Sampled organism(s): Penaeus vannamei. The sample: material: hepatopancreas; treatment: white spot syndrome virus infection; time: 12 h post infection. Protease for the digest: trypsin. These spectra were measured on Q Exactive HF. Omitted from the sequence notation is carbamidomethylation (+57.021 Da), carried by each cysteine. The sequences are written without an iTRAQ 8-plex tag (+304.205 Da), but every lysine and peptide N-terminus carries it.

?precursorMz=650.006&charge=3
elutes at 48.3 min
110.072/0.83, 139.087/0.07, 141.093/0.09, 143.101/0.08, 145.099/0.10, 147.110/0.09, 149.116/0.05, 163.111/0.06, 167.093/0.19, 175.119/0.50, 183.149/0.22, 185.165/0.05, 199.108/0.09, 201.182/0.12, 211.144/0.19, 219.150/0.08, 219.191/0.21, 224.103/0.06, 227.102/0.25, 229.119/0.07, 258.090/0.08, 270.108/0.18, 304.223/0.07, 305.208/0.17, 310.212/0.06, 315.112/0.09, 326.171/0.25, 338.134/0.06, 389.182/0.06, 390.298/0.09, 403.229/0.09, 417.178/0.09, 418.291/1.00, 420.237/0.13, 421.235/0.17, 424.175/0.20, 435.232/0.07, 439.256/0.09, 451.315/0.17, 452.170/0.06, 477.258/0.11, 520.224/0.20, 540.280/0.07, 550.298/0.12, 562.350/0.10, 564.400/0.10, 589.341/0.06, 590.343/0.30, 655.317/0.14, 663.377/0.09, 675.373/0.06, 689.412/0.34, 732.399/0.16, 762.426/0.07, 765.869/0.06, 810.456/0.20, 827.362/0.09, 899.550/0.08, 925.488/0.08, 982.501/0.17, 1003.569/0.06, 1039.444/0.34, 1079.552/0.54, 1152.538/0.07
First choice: LPCGHPGDFIFLDR (prob. 0.99)
Modifications: only the fixed ones | Chemical formula: C82[13C]7H134N23[15N]O23S | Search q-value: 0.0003 | Protein match: Putative epithelial chloride channel protein-like (C7M84_003686, A0A3R7MMU4) | Observed mass: 1946.996 Da | Order not fixed by the main ion series: P2-C3, L12-D13
What each peak is:
110.072/0.83 <imm(H)>, 139.087/0.07 <?>, 141.093/0.09 <?>, 143.101/0.08 <?>, 145.099/0.10 <?>, 147.110/0.09 <?>, 149.116/0.05 <?>, 163.111/0.06 <?>, 167.093/0.19 <?>, 175.119/0.50 <y1>, 183.149/0.22 <?>, 185.165/0.05 <?>, 199.108/0.09 <?>, 201.182/0.12 <?>, 211.144/0.19 <?>, 219.150/0.08 <?>, 219.191/0.21 <?>, 224.103/0.06 <?>, 227.102/0.25 <?>, 229.119/0.07 <int LD>, 258.090/0.08 <int PC>, 270.108/0.18 <int PGD>, 304.223/0.07 <?>, 305.208/0.17 <?>, 310.212/0.06 <?>, 315.112/0.09 <int PCG>, 326.171/0.25 <?>, 338.134/0.06 <?>, 389.182/0.06 <?>, 390.298/0.09 <a1>, 403.229/0.09 <y3>, 417.178/0.09 <int PGDF>, 418.291/1.00 <b1>, 420.237/0.13 <?>, 421.235/0.17 <?>, 424.175/0.20 <?>, 435.232/0.07 <b5^2>, 439.256/0.09 <?>, 451.315/0.17 <?>, 452.170/0.06 <int PCGH>, 477.258/0.11 <?>, 520.224/0.20 <?>, 540.280/0.07 <y9^2>, 550.298/0.12 <y4>, 562.350/0.10 <?>, 564.400/0.10 <?>, 589.341/0.06 <?>, 590.343/0.30 <?>, 655.317/0.14 <?>, 663.377/0.09 <y5>, 675.373/0.06 <b3>, 689.412/0.34 <?>, 732.399/0.16 <b4>, 762.426/0.07 <?>, 765.869/0.06 <y13^2>, 810.456/0.20 <y6>, 827.362/0.09 <?>, 899.550/0.08 <?>, 925.488/0.08 <y7>, 982.501/0.17 <y8>, 1003.569/0.06 <?>, 1039.444/0.34 <?>, 1079.552/0.54 <y9>, 1152.538/0.07 <?>